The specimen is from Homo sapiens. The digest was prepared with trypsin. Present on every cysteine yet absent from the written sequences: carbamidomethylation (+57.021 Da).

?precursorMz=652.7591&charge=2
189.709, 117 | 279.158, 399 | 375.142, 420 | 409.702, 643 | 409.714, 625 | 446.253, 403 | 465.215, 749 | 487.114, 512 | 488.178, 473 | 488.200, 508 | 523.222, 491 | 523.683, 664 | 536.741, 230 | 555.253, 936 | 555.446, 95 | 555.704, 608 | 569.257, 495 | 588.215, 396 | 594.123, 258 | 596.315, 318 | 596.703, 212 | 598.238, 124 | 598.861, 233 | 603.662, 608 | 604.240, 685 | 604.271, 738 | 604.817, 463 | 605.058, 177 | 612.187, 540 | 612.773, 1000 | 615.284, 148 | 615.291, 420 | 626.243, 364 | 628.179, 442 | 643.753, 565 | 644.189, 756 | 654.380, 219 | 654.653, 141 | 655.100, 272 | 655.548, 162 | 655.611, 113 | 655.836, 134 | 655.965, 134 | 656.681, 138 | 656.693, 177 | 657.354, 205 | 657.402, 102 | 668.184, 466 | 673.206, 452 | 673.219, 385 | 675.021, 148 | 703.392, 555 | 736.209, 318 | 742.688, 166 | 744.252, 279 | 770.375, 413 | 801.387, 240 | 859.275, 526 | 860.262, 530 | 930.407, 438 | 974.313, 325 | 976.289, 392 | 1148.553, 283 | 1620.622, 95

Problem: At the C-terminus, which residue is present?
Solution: Arginine, R.

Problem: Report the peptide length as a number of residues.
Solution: The peptide is 9 residues long.

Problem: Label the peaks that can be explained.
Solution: {"446.253": "y3 +DRR", "409.702": "y6^2+ +WAD", "673.206": "b4", "744.252": "b5 +A", "859.275": "b6 +D", "974.313": "b7 +D", "615.284": "y5-NH3", "930.407": "y7-NH3", "465.215": "y7-H2O^2+", "643.753": "parent-H2O^2+"}

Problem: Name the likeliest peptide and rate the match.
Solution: Y(ph)NEWADDRR
How sure: almost certain, 98%